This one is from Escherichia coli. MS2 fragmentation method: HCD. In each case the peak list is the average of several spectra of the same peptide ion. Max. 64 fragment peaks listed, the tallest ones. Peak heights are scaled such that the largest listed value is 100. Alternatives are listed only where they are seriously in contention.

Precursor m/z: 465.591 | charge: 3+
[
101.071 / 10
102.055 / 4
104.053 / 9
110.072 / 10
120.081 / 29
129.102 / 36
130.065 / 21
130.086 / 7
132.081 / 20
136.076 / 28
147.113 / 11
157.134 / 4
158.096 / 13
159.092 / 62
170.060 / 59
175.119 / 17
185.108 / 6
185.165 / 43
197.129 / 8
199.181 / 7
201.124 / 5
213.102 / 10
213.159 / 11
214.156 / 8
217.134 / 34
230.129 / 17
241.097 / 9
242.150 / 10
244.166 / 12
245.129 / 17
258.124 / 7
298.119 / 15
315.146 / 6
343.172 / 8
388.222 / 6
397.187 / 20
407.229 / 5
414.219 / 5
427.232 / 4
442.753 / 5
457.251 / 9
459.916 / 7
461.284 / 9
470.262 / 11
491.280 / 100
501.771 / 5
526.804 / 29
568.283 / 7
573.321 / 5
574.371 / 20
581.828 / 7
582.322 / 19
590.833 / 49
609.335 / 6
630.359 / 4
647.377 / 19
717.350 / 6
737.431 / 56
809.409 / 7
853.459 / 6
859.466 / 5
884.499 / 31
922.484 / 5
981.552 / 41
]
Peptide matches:
#1 WAGVPFYLRTGK (confidence 0.99)
Molecular formula: C68H99N17O15
Calculated monoisotopic mass: 1393.7507 Da
Protein match: Glucose-6-phosphate 1-dehydrogenase (zwf, P0AC53)
Protein positions: 328-339
Protein's organism: Escherichia coli
Residues the ladder does not order: W1-A2, R9-G11
Identified fragments: 120.081 [F immonium], 129.102 [y1-H2O], 130.086 [y1-NH3], 136.076 [Y immonium], 147.113 [y1], 159.092 [W immonium], 197.129 [internal-VP], 217.134 [internal-PF-CO], 230.129 [a2], 245.129 [internal-PF], 258.124 [b2], 315.146 [b3], 442.753 [y7++], 459.916 [prec-NH3+++], 461.284 [y4], 491.280 [y8++], 574.371 [y5], 737.431 [y6], 884.499 [y7], 981.552 [y8]